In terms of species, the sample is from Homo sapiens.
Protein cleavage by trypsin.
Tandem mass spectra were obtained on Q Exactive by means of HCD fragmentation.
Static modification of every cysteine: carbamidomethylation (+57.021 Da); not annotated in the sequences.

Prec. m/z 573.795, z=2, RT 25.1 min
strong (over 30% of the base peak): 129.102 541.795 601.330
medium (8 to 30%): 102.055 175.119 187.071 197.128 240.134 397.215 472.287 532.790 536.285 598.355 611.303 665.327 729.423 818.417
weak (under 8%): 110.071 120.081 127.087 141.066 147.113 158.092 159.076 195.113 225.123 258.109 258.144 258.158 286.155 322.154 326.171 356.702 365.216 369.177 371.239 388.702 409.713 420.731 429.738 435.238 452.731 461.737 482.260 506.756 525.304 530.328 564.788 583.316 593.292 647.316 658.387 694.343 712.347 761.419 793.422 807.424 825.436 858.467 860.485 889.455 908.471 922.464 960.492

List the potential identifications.
[-17.0265]-QLEKETLM[+15.9949]R
Estimated probability: 99%

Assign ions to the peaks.
541.795 [p-CH4SO++], 601.330 [y5-CH4SO], 665.327 [y5], 472.287 [y4-CH4SO], 536.285 [y4], 175.119 [y1], 397.215 [y6++], 611.303 [b5], 729.423 [y6-CH4SO], 102.055 [E immonium], 197.128 [a2], 793.422 [y6], 365.216 [y6-CH4SO++], 258.158 [y2-CH4SO], 564.788 [p-H2O++], 593.292 [b5-H2O], 371.239 [y3-CH4SO], 435.238 [y3], 452.731 [y7-H2O++], 225.123 [b2], 322.154 [y2], 858.467 [y7-CH4SO], 647.316 [y5-H2O], 388.702 [y6-NH3++], 429.738 [y7-CH4SO++], 712.347 [b6], 461.737 [y7++], 158.092 [y1-NH3], 825.436 [b7], 482.260 [b4], 908.471 [b8-CH4SO], 922.464 [y7], 694.343 [b6-H2O], 807.424 [b7-H2O], 326.171 [a3]
Another precursor seems to contribute: GEAACQELLR (2+), giving 187.071 [b2], 258.109 [b3], 530.328 [y4], 658.387 [y5], 818.417 [y6], 889.455 [y7], 960.492 [y8]